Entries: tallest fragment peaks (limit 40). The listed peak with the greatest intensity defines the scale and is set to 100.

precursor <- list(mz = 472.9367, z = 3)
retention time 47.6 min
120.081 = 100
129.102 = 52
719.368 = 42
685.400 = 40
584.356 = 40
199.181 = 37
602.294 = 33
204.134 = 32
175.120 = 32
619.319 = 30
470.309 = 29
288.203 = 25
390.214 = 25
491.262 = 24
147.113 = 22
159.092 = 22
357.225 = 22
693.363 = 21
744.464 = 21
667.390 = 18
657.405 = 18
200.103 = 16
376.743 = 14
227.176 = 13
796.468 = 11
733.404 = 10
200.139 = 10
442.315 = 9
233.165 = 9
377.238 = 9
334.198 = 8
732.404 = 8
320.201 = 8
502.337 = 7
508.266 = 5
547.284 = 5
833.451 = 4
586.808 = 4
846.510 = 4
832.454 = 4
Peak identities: 147.113 [y1 +K], 204.134 [y2 +G], 390.214 [y3 +W], 491.262 [y4 +T], 619.319 [y5 +Q], 732.404 [y6 +L], 833.451 [y7 +T], 357.225 [b3 +RVT], 470.309 [b4 +L], 584.356 [b5 +N], 685.400 [b6 +T], 129.102 [y1-H2O], 602.294 [y5-NH3], 120.081 [b2-NH3²⁺], 667.390 [b6-H2O], 334.198 [b6-H2O²⁺], 442.315 [a4], 657.405 [a6], 159.092 [imm(W)]
Leading candidate: RVTLNTLQTWGK (prob. 99%)
Elemental formula: C63H105N19O18
Theoretical neutral mass: 1415.7885 Da
Bonds covered: 9 of 11
Taxon: Mus musculus

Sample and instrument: The origin of the sample is Mus musculus. Recorded for this sample: material: nuclear extract; extract: GFP-trap immunoprecipitate. The peptides result from digestion with trypsin. These are HCD spectra acquired on Q Exactive HF-X.